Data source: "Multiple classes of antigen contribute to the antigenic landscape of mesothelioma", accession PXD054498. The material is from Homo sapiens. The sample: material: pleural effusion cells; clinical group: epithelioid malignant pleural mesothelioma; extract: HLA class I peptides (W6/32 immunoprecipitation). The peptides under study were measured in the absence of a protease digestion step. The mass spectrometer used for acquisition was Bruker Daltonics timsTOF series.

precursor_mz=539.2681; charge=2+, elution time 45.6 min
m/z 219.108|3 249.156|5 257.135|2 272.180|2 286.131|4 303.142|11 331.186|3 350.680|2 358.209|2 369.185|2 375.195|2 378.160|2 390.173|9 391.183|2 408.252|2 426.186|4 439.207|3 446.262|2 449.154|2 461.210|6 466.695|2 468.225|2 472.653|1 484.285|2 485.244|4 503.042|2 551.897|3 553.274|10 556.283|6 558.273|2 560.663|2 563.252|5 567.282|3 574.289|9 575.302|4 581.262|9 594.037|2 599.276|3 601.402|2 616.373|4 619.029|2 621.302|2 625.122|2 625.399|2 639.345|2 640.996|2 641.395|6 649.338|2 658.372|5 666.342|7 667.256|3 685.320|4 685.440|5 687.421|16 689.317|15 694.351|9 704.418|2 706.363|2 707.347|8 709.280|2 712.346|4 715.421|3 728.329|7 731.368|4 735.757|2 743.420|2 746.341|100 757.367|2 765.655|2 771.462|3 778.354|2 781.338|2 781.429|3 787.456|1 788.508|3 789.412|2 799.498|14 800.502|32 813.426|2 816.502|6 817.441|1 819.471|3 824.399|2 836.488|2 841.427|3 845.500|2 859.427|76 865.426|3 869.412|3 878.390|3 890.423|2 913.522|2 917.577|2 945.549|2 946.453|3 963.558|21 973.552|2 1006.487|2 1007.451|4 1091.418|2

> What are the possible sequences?
AFIGDLASHF
Confidence: 99%

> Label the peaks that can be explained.
m/z 746.341: y7
m/z 859.427: y8
m/z 689.317: y6
m/z 303.142: y2
m/z 390.173: y3
m/z 574.289: y5
m/z 728.329: y7-H2O
m/z 461.210: y4
m/z 556.283: y5-H2O
m/z 575.302: y5+i
m/z 219.108: b2
m/z 1006.487: y9
m/z 391.183: y3+i

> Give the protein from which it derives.
Sodium/calcium exchanger 1 (SLC8A1, P32418), residues 816 to 825.

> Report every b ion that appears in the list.
b2.